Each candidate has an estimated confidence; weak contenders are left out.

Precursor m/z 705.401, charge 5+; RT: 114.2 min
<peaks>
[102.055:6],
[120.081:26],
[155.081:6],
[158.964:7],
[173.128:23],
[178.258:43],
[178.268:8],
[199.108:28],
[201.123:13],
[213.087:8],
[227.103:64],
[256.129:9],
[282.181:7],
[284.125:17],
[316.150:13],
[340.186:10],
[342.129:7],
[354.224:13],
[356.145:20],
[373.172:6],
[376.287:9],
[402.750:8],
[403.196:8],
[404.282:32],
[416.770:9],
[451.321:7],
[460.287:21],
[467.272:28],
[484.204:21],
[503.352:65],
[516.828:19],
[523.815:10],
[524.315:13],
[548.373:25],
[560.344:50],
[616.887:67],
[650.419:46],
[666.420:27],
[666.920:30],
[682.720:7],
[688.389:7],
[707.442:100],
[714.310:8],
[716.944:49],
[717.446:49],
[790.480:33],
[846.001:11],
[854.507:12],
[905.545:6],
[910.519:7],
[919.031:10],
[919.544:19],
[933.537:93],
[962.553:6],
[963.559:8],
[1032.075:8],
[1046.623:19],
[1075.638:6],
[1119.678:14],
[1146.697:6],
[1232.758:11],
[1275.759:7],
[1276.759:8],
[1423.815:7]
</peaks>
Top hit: [TMTpro]-VVFGPELVSLDPEEQFTVLSLSAGRPK[TMTpro] [0.99]
Elemental formula: C149[13C]14H262N34[15N]4O47
Monoisotopic mass: 3521.9631 Da
Matched intensity: 82%
Cleavages seen: 19 of 26
Taxon: Mus musculus
Explained peaks:
- Imm-E, 102.055
- Imm-F, 120.081
- GP internal, 155.081
- SL-CO internal, 173.128
- PE-CO internal, 199.108
- SL internal, 201.123
- DP internal, 213.087
- PE internal, 227.103
- GPE internal, 284.125
- SLD internal, 316.150
- PEL internal, 340.186
- DPE internal, 342.129
- PEE internal, 356.145
- a1, 376.287
- b1, 404.282
- y5++, 416.770
- y1, 451.321
- y6++, 460.287
- PEEQ internal, 484.204
- b2, 503.352
- y7++, 516.828
- y2, 548.373
- y8++, 560.344
- y9++, 616.887
- b3, 650.419
- y10++, 666.420
- y10++ isotope, 666.920
- y16+++, 688.389
- b4, 707.442
- y11++, 716.944
- y11++ isotope, 717.446
- y12++, 790.480
- y13-NH3++, 846.001
- y13++, 854.507
- a6, 905.545
- y14-NH3++, 910.519
- y14++, 919.031
- b6, 933.537
- y16++, 1032.075
- b7, 1046.623
- y8, 1119.678
- y9, 1232.758

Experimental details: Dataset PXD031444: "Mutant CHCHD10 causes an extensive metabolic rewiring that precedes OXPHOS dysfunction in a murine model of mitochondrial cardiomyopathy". Sample from Mus musculus. Experimental condition: material: heart. The digesting enzyme was trypsin. Run on Orbitrap Fusion Lumos, fragmented with HCD.